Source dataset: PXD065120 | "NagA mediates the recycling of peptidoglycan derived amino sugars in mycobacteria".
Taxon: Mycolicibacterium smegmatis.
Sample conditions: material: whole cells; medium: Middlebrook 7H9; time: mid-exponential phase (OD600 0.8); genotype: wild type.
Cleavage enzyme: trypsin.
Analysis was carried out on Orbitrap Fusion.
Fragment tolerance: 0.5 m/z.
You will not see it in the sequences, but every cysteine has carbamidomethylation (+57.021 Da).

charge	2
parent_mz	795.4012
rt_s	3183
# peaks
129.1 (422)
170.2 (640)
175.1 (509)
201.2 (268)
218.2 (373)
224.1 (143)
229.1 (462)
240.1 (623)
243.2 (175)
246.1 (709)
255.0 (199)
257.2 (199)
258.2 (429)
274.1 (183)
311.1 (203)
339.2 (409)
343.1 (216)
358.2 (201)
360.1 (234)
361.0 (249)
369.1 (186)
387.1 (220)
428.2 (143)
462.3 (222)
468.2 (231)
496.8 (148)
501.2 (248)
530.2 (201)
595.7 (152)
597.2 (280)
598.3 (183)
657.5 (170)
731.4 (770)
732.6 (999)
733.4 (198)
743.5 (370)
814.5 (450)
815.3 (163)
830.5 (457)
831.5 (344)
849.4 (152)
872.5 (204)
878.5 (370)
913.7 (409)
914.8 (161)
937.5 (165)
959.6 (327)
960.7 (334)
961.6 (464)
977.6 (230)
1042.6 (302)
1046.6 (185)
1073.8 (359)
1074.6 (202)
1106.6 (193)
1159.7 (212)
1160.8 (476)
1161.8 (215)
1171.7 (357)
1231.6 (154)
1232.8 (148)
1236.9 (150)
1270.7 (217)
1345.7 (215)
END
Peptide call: NMNASLEVPTATSVR (prob. 99%)
Elemental formula: C65H112N20O24S; Calculated monoisotopic mass: 1588.7879 Da; Error: -0.0 ppm; Backbone bonds with an ion: 9 of 14; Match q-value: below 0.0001; Observed mass: 1588.788 Da; Residues whose order the peaks leave open: N1-M2, S5-L6, P9-A11, T12-S13
Peak annotations:
175.1,y1
218.2,a2
229.1,b2-NH3
246.1,b2
257.2,y2-NH3
274.1,y2
343.1,b3-NH3
360.1,b3
462.3,y4
501.2,b5-NH3
731.4,y7
830.5,y8
959.6,y9
1159.7,y11